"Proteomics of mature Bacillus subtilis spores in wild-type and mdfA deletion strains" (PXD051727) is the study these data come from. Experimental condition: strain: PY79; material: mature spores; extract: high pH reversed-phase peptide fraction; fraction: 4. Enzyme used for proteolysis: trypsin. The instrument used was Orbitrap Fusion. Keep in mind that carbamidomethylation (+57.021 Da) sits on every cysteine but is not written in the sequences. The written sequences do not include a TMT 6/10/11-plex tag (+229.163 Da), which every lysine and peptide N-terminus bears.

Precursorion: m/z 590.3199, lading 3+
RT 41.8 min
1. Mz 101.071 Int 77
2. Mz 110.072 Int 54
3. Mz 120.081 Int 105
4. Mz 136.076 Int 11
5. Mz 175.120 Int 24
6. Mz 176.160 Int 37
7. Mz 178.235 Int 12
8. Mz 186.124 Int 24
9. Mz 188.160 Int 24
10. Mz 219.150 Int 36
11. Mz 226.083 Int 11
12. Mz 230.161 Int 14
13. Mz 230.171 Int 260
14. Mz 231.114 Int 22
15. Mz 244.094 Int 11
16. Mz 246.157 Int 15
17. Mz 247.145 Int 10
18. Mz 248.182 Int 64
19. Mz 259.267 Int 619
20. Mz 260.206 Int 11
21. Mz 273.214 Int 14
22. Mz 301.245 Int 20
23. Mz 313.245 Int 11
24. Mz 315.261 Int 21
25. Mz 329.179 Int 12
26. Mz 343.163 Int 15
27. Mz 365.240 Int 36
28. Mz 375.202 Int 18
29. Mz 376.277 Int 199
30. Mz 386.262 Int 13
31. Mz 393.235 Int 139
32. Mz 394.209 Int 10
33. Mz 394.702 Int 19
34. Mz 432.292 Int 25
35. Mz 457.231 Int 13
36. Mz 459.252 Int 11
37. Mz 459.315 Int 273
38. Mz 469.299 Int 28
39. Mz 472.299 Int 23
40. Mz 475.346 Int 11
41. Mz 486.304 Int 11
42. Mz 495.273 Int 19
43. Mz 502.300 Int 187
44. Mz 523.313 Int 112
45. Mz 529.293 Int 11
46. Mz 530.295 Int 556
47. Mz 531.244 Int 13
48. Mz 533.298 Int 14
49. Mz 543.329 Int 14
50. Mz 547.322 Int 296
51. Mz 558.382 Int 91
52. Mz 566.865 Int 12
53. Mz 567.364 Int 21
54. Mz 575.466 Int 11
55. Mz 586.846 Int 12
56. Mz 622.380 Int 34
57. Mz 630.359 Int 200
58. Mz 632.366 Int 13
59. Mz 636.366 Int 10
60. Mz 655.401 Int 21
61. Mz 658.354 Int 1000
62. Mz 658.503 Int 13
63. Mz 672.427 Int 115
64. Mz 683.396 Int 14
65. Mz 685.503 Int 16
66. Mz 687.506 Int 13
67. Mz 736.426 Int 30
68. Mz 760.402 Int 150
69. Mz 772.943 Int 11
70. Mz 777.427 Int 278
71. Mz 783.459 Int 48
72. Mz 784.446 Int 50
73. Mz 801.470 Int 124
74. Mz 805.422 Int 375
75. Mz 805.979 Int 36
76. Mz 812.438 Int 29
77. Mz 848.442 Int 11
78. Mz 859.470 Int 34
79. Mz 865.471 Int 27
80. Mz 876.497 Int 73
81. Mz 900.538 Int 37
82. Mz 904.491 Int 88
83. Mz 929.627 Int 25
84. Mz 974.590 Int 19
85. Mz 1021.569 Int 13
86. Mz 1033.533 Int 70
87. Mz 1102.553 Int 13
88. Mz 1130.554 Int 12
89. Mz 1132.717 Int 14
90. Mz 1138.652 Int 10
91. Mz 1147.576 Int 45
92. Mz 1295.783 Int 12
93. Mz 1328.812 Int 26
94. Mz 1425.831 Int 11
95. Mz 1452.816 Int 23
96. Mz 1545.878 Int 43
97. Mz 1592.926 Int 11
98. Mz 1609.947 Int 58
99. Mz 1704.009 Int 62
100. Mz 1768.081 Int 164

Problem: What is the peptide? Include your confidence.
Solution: YHQFVENVM(ox)K
Probability: 0.99
Also possible: n/a

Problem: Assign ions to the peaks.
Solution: 658.354 b3 | 530.295 b2 | 805.422 b4 | 777.427 a4 | 459.315 y2-64 | 230.171 cleaved tag | 630.359 a3 | 376.277 y1 | 502.300 a2 | 393.235 b1 | 801.470 y5-64 | 672.427 y4-64 | 523.313 y2 | 120.081 immonium F | 558.382 y3-64 | 904.491 b5 | 101.071 immonium Q | 876.497 a5 | 1033.533 b6 | 110.072 immonium H | 1147.576 b7 | 900.538 y6-64 | 365.240 a1 | 219.150 internal FV-28 | 622.380 y3 | 736.426 y4 | 865.471 y5 | 394.702 b4-17^2 | 375.202 internal QFV | 343.163 internal VEN | 1130.554 b7-17 | 136.076 immonium Y | 244.094 internal EN | 848.442 y5-17 | 226.083 internal EN-18 | 394.209 b4-18^2 | 247.145 internal FV

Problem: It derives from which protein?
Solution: NADPH-dependent reductase BacG (bacG, P39644), residues 192 to 201.

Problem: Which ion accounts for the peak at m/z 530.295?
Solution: The ion observed at m/z 530.295 is b2. It represents the first 2 residues (YH), charge 1+.